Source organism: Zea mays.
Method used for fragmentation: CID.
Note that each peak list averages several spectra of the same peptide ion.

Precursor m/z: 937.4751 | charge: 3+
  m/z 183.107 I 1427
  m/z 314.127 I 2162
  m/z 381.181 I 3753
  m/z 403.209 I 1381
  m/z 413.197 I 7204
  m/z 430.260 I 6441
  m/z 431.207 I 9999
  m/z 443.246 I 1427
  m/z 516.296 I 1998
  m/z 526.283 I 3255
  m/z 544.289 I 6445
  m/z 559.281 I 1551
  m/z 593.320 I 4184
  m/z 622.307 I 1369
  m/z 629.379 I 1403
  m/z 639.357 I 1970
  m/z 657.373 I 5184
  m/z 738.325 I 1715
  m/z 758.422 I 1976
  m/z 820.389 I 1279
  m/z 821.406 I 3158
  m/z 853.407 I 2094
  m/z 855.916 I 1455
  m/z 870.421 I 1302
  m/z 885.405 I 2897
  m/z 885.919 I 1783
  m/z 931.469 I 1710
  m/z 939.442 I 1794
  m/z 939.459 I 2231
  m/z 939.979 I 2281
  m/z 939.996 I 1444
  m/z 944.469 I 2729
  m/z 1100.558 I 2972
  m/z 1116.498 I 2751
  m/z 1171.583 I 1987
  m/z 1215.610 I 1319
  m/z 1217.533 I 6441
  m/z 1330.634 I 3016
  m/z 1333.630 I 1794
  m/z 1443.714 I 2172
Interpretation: ATAHPEFVDKFPAEVAGVDANVVVDGR (90%)
PTMs: none
Molecular formula: C125H192N34O40
Calculated mass: 2809.4035 Da
Matched intensity: 20%
Peak assignments:
  381.181 b4
  622.307 b11(2+)
  758.422 y7
  820.389 b15(2+)
  853.407 b8
  855.916 b16(2+)
  931.469 precursor-H2O(3+)
  944.469 y9
  1100.558 y11
  1171.583 y12
  1215.610 y23(2+)